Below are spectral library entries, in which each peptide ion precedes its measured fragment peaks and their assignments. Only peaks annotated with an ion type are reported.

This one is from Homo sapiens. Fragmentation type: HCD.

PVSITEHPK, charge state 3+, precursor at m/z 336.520
110.072	45	imm. H
129.103	45	y1-H2O
130.087	18	y1-NH3
147.113	20	y1
159.113	9	int. VS-CO
169.134	95	a2
173.129	100	int. SI-CO
187.109	8	int. VS
197.129	32	b2
201.124	10	int. SI
215.138	1	int. IT
226.155	19	y2-H2O
227.139	2	y2-NH3
235.120	22	int. HP
244.167	64	y2
249.099	16	int. EH-H2O
266.150	24	b3-H2O
267.110	15	int. EH
284.162	24	b3
350.147	12	int. TEH-H2O
363.215	10	y3-H2O
368.158	51	int. TEH
369.252	7	a4
379.239	12	b4-H2O
381.226	16	y3
397.249	2	b4
480.281	6	b5-H2O
481.241	6	int. ITEH
492.258	11	y4-H2O
510.269	18	y4
593.306	7	y5-H2O
611.318	67	y5
724.400	11	y6
811.433	16	y7
P(correct): 0.90

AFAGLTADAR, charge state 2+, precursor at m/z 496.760
120.081	85	imm. F
129.066	2	int. AG
143.118	2	int. GL-CO
158.093	5	y1-NH3
171.113	2	int. GL
175.119	13	y1
187.144	4	int. LT-CO
191.118	100	a2
197.129	3	int. LT-H2O
201.103	2	b2-H2O
215.139	4	int. LT
219.113	51	b2
229.131	5	y2-NH3
242.150	6	int. AGL
246.156	96	y2
276.135	6	int. FAG
288.120	2	int. TAD
314.676	2	y6-H2O++
319.178	3	a4
343.186	4	y7-H2O++
344.156	2	y3-NH3
347.170	5	b4
361.184	5	y3
460.256	2	b5
516.246	2	y5-NH3
533.269	42	y5
646.352	11	y6
685.362	3	y7-H2O
686.353	3	y7-NH3
703.374	47	y7
756.401	4	y8-H2O
774.411	58	y8
P(correct): 0.99

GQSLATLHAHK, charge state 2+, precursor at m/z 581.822
110.072	40	imm. H
129.103	32	y1-H2O
130.087	12	y1-NH3
147.113	15	y1
169.061	40	b2-NH3
173.128	8	int. SL-CO
186.087	100	b2
201.123	30	int. SL
209.103	30	int. HA
255.109	40	b3-H2O
266.161	9	y2-H2O
273.119	37	b3
284.171	32	y2
355.204	9	y3
492.266	44	y4
605.348	15	y5
706.402	62	y6
777.438	79	y7
890.521	14	y8
959.551	13	y9-H2O
977.555	44	y9
P(correct): 0.99

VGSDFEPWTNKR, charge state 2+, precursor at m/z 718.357
120.082	9	imm. F
129.103	4	a2
157.098	6	b2
175.120	8	y1
235.109	3	int. DF-CO
242.079	3	int. GSD-H2O
244.131	2	b3
260.090	3	int. GSD
263.104	3	int. DF
277.120	5	int. FE
303.216	3	y2
341.148	12	b4-H2O
350.137	4	int. SDF
359.158	10	b4
392.146	2	int. DFE
401.225	8	y6++
407.158	4	int. GSDF
417.258	4	y3
456.740	3	y7-H2O++
488.213	3	b5-H2O
506.226	3	b5
518.308	6	y4
539.282	6	y8++
596.792	5	y9++
607.276	3	a6
617.261	5	b6-H2O
627.326	2	int. PWTNK
635.272	6	b6
640.312	6	y10++
668.820	11	y11++
704.386	5	y5
709.354	5	precursor-H2O++
709.851	6	precursor-NH3++
784.411	4	y6-NH3
801.440	100	y6
912.480	4	y7-H2O
930.486	20	y7
1077.553	12	y8
1192.587	3	y9
1279.611	2	y10
1336.641	3	y11
P(correct): 0.99

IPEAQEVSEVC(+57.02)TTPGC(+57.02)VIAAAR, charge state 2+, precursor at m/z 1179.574
175.119	13	y1
183.149	11	a2
199.107	3	int. TP
200.103	4	int. AQ
211.144	12	b2
227.103	18	int. PE
246.156	10	y2
258.109	4	int. QE
298.139	25	int. PEA
317.193	12	y3
329.145	5	int. EAQ
340.189	15	b3
357.175	8	int. QEV
383.229	4	a4
388.229	23	y4
411.223	9	b4
426.197	33	int. PEAQ
501.313	17	y5
539.280	16	b5
555.241	35	int. PEAQE
600.381	4	y6
640.327	5	a6
654.308	36	int. PEAQEV
668.324	39	b6
739.396	5	a7
767.390	29	b7
836.408	3	b8-H2O
854.413	5	b8
914.485	100	y9
965.449	5	b9-H2O
983.459	11	b9
1015.535	26	y10
1082.525	12	b10
1116.587	22	y11
1123.012	5	y21++
1276.613	76	y12
1375.683	41	y13
1504.729	21	y14
1573.729	3	y15-H2O
1574.741	4	y15-NH3
1591.756	66	y15
1690.811	19	y16
P(correct): 0.99